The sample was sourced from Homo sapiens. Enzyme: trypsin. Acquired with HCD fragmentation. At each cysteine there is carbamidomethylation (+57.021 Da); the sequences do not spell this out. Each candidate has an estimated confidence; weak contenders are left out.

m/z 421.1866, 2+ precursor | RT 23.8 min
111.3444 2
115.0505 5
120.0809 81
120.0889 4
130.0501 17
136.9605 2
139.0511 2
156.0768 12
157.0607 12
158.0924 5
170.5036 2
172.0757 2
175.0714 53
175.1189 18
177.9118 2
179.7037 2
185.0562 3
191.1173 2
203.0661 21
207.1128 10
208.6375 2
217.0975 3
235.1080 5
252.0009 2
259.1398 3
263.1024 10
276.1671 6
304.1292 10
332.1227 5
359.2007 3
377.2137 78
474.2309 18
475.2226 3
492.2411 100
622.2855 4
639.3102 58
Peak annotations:
ion	m/z
y(1) +R	175.1189
y(2) +T	276.1671
y(3) +T	377.2137
y(4) +D	492.2411
y(5) +F	639.3102
b(2) +DS	203.0661
y(1)-NH3	158.0924
y(2)-NH3	259.1398
y(3)-H2O	359.2007
y(4)-H2O	474.2309
y(5)-NH3	622.2855
b(2)-H2O	185.0562
b(3)-H2O	332.1227
a(2)	175.0714
int SF-CO	207.1128
int SF-H2O	217.0975
int SF	235.1080
int FD	263.1024
Imm-F	120.0809
Candidate peptides:
#1 DSFDTTR | 0.99
Modifications: none | Elemental formula: C34H52N10O15 | Mass error: -3.2 ppm | Share of listed intensity explained: 86% | Bonds covered: 5 of 6 | From protein: Alpha-sarcoglycan (SGCA, Q16586) | Protein's organism: Homo sapiens | Residues the ladder does not order: D1-S2